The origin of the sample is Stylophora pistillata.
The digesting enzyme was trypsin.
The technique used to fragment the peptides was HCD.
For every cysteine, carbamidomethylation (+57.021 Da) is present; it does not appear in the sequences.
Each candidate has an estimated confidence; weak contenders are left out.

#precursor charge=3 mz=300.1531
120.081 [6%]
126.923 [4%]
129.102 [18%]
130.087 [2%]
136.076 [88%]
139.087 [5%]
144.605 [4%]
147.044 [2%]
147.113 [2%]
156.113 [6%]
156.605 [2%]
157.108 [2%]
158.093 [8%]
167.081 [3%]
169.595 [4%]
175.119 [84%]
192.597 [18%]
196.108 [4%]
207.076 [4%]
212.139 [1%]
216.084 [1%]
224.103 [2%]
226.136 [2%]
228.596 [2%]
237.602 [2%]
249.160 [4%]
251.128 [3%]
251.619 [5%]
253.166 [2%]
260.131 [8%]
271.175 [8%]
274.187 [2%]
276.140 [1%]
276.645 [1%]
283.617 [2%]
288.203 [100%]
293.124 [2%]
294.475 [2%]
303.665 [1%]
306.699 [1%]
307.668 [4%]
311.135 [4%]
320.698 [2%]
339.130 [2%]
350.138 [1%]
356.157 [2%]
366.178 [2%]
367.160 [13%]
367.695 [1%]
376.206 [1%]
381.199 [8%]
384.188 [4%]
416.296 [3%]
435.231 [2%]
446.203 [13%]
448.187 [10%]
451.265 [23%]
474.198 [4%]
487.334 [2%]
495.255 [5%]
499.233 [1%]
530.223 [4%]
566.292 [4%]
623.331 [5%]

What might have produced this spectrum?
- M[Oxidation]KGDYLR | 0.99

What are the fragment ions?
136.076 immonium Y, 144.605 y(2)(2+), 157.108 y(1)-H2O, 158.093 y(1)-NH3, 167.081 b(3)(2+), 175.119 y(1), 212.139 b(2)-CH4SO, 216.084 b(4)-NH3(2+), 226.136 y(3)(2+), 271.175 y(2)-NH3, 276.140 b(2), 288.203 y(2), 294.475 precursor-NH3(3+), 367.695 y(6)-NH3(2+), 376.206 y(6)(2+), 384.188 b(4)-CH4SO, 448.187 b(4), 451.265 y(3), 566.292 y(4)

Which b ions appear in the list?
b2, b3 and b4.

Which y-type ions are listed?
y1, y2, y3, y4 and y6.